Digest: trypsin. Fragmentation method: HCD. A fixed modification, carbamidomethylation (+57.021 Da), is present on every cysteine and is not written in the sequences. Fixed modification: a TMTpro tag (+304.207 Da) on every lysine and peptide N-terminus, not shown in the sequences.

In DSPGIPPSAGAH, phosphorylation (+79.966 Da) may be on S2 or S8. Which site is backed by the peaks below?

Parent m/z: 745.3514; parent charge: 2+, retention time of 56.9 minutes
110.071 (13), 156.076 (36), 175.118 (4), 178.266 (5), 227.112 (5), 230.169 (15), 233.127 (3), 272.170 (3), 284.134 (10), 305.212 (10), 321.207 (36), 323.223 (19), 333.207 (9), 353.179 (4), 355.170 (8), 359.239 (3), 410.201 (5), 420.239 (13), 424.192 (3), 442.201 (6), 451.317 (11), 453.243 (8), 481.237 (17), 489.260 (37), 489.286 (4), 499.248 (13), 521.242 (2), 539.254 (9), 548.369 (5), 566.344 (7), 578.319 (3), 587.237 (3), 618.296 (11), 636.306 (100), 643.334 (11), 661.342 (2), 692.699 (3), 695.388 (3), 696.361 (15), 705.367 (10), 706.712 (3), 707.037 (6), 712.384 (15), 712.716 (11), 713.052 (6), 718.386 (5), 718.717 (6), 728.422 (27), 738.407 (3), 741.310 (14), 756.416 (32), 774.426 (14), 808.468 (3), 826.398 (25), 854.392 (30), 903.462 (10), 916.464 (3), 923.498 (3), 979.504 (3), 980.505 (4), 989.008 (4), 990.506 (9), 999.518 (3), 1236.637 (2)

Ion evidence (y7 at 636.306, b4 at 741.310 and b5 at 854.392) fits S2, not S8. The answer is S2, corresponding to DS[+79.9663]PGIPPSAGAH.

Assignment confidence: confident, 99%
Matched peaks: Imm-H (110.071); y1 (156.076); y2 (227.112); y3 (284.134); intact tag (305.212); internal-PPSA (353.179); y4 (355.170); internal-PPSAG (410.201); b1 (420.239); y5-H2O (424.192); y5 (442.201); internal-PPSAGA (481.237); b2-H3PO4 (489.260); y6-H2O (521.242); y6 (539.254); b2 (587.237); y7-H2O (618.296); y7 (636.306); b4-H3PO4 (643.334); p-H3PO4++ (696.361); b4 (741.310); b5-H3PO4 (756.416); a5 (826.398); b5 (854.392); y10 (903.462); b11-H3PO4 (1236.637)